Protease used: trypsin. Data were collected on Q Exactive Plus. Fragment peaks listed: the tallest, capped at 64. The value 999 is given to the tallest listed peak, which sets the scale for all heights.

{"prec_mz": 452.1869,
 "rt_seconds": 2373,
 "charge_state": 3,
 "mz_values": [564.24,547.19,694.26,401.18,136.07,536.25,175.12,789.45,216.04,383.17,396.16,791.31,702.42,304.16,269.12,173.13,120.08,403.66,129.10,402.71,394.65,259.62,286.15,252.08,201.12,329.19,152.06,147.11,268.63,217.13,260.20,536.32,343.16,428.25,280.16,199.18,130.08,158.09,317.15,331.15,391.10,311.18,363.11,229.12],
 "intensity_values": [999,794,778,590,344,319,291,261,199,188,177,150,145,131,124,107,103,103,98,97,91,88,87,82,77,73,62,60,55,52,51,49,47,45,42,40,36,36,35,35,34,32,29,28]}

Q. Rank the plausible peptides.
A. ERDYPFY[+79.9663]ER
Estimated confidence: confident

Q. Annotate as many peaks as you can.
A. 120.08 -> immonium F; 136.07 -> immonium Y; 158.09 -> y1-NH3; 175.12 -> y1; 216.04 -> immonium Y(ph); 286.15 -> b2; 304.16 -> y2; 331.15 -> b5++; 363.11 -> int(FY[+79.9663]-CO); 383.17 -> b3-H2O; 391.10 -> int(FY[+79.9663]); 396.16 -> y5++; 401.18 -> b3; 536.25 -> a4; 547.19 -> y3; 564.24 -> b4; 694.26 -> y4; 791.31 -> y5

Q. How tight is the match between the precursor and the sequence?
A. The calculated m/z equals 452.1870; accordingly, the error equals -0.2 ppm.

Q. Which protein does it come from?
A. RNA-binding protein 15 (RBM15, Q96T37), residues 330 to 338.

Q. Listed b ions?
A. b2, b3, b4 and b5.